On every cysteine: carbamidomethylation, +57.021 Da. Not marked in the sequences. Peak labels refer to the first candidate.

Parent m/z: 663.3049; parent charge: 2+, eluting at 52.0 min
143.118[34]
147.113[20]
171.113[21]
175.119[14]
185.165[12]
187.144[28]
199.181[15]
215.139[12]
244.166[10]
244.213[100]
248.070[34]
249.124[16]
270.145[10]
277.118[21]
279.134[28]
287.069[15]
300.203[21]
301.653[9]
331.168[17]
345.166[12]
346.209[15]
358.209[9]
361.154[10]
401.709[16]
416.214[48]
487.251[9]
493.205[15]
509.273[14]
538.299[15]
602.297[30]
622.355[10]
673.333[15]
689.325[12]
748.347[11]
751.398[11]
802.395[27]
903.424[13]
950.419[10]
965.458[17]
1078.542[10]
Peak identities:
  147.113 y1
  248.070 b2
  361.154 b3
  416.214 y4
  487.251 y5
  802.395 y8
  965.458 y9
  1078.542 y10
Possible sequences:
#1 SCLYDSLAPGDK, probability 99%
Formula: C56H88N14O21S
Mass error: -1.3 ppm
Matched intensity: 23%
Protein match: UDENN domain-containing protein (EHI_120870, C4M7Q3)
Neutral mass: 1324.595 Da

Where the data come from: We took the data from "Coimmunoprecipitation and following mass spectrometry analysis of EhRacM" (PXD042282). This sample is of Entamoeba histolytica HM-1:IMSS origin. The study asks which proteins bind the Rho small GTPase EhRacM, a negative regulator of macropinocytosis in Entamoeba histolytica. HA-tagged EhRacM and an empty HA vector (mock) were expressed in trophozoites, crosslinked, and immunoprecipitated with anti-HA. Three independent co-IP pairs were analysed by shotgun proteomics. Recorded for this sample: strain: HM-1:IMSS; material: trophozoites; genotype: HA-EhRacM overexpression; treatment: DSP crosslinking; medium: BIS medium; extract: anti-HA co-immunoprecipitation eluate. The digest was prepared with trypsin. Which instrument? Orbitrap Fusion Lumos.